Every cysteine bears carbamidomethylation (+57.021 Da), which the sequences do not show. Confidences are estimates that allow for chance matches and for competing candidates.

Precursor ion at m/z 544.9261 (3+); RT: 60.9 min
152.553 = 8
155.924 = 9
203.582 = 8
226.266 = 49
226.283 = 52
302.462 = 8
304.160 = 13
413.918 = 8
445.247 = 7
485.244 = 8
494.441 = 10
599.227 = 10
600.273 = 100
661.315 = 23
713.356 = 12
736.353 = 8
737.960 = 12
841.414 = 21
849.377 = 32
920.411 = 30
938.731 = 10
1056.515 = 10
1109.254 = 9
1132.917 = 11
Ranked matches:
* RVDNDIAGMDLEER - almost certain
PTMs: none
Elemental formula: C65H109N21O26S
Precursor error: -0.5 ppm
Share of listed intensity explained: 51%
Bonds covered: 7 of 13
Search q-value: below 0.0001
Precursor neutral mass: 1631.756 Da
Explained peaks:
- 600.27: b5
- 849.38: y7
- 920.41: y8
- 661.32: y5
- 841.41: b8
- 304.16: y2
- 713.36: b6
- 485.24: b4

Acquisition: The study's record names Synechocystis sp. PCC 6803 and Chlamydomonas reinhardtii. Experimental condition: extract: co-immunoprecipitation eluate, in-gel trypsin digest. Enzyme: trypsin. Peptides were fragmented with HCD.